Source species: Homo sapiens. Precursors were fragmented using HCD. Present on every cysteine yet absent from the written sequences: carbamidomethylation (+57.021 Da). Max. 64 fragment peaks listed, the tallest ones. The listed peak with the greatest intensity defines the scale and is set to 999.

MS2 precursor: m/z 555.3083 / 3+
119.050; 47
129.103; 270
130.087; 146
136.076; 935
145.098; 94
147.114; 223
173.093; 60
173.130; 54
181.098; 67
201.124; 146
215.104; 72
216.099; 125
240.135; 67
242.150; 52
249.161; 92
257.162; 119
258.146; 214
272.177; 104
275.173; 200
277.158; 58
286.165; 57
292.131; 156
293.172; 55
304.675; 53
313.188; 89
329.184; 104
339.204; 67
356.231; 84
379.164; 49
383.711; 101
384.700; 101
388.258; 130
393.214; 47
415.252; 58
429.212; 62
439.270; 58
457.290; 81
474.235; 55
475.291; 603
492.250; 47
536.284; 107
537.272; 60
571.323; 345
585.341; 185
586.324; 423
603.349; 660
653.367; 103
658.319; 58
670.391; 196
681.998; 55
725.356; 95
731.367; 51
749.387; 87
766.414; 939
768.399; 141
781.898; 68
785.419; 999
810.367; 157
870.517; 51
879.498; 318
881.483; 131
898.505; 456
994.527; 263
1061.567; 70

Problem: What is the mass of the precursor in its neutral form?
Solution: That works out to 1662.903 Da: (m/z − 1.00728) × 3.

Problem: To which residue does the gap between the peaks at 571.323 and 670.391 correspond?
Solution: The gap is 99.068, which matches valine (V), residue mass 99.068.

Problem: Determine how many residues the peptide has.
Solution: 14 residues in total.

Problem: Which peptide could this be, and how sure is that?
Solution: KLNTNVDLYQSLQK [99%]

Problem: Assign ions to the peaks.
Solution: y1-H2O at 129.10 | y1-NH3 at 130.09 | immonium Y at 136.08 | y1 at 147.11 | SL-CO internal at 173.13 | SL internal at 201.12 | VD internal at 215.10 | NT internal at 216.10 | LQ internal at 242.15 | y2-H2O at 257.16 | y2-NH3 at 258.15 | y2 at 275.17 | b5-H2O^2 at 277.16 | b5^2 at 286.17 | YQ internal at 292.13 | y5-H2O^2 at 293.17 | LNT internal at 329.18 | b3-NH3 at 339.20 | b3 at 356.23 | YQS internal at 379.16 | y6^2 at 383.71 | b7-NH3^2 at 384.70 | y3 at 388.26 | b7^2 at 393.21 | NTNV internal at 429.21 | b4-H2O at 439.27 | y4 at 475.29 | LYQS internal at 492.25 | b5 at 571.32 | y5-H2O at 585.34 | y5-NH3 at 586.32 | y5 at 603.35 | b6-NH3 at 653.37 | b6 at 670.39 | y6-NH3 at 749.39 | y6 at 766.41 | b7 at 785.42 | y7 at 879.50 | b8-NH3 at 881.48 | b8 at 898.51 | y8 at 994.53 | b9 at 1061.57

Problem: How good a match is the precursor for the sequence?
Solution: The mass error is +5.4 ppm, as the calculated m/z is 555.3053.

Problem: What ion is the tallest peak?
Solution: Peak at m/z 785.419, assigned b7: the first 7 residues (KLNTNVD), charge 1+.